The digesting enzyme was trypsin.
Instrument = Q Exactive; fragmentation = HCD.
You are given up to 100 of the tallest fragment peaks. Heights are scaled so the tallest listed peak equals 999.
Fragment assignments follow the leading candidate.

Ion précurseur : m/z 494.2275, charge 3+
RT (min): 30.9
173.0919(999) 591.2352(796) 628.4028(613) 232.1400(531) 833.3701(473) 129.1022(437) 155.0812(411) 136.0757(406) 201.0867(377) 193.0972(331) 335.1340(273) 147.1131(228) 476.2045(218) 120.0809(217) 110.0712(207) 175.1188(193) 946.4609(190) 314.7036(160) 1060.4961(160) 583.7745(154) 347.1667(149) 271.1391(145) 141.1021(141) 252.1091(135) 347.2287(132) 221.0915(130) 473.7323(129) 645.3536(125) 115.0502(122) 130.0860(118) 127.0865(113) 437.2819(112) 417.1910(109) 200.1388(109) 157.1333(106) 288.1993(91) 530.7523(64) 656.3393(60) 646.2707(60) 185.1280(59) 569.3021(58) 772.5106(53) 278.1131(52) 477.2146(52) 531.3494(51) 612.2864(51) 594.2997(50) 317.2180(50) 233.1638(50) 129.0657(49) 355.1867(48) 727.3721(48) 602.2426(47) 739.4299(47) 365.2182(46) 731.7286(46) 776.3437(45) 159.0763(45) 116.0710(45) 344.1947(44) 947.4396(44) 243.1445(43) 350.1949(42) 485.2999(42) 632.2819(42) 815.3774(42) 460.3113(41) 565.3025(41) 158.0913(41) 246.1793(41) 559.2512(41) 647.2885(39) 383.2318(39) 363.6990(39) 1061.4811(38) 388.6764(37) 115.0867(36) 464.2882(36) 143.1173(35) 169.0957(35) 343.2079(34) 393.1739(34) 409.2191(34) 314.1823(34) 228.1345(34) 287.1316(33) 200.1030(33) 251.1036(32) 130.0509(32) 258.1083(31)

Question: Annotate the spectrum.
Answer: {"136.0757": "imm. Y", "158.0913": "y1-NH3", "173.0919": "a2", "175.1188": "y1", "193.0972": "internal-GY-CO", "200.1388": "internal-NL-CO", "201.0867": "b2", "221.0915": "internal-GY", "228.1345": "internal-NL", "232.1400": "y2", "258.1083": "b3", "278.1131": "internal-YN", "335.1340": "internal-GYN", "347.1667": "y3", "417.1910": "y6^2", "473.7323": "y7^2", "476.2045": "y4", "530.7523": "y8^2", "591.2352": "y5", "602.2426": "internal-K(gg)DED", "612.2864": "y9^2", "632.2819": "y10-NH3^2", "833.3701": "y6", "946.4609": "y7", "1060.4961": "y8"}

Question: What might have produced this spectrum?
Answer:
- AEGYNLK(gg)DEDGR	99%

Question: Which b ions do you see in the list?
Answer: b2 and b3.